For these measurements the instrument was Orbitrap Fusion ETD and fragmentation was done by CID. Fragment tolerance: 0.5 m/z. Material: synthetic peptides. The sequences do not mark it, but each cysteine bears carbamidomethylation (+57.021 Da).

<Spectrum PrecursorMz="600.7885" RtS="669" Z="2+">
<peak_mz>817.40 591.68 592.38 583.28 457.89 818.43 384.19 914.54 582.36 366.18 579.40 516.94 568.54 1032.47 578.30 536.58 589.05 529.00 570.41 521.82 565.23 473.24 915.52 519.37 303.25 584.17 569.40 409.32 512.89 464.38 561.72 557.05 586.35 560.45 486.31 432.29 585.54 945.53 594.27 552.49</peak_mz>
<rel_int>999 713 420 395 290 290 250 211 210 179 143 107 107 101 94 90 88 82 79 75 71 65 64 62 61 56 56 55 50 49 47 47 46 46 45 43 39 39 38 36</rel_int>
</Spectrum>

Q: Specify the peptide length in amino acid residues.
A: The peptide has 12 residues.

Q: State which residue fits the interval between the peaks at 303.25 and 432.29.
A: It works out to 129.04, which fits glutamate (E) (residue mass 129.04).

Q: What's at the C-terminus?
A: Residue: arginine (R).

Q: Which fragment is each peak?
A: y3 at 303.25, b4-H2O at 366.18, b4 at 384.19, y8++ at 409.32, y4 at 432.29, y9++ at 457.89, b5-NH3 at 464.38, y5 at 519.37, y10++ at 521.82, y11++ at 565.23, b6-NH3 at 578.30, parent-H2O++ at 591.68, y8 at 817.40, y8 isotope at 818.43, y9 at 914.54, y9 isotope at 915.52

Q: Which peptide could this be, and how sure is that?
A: ASQPPNSSEAGR
Probability: 99%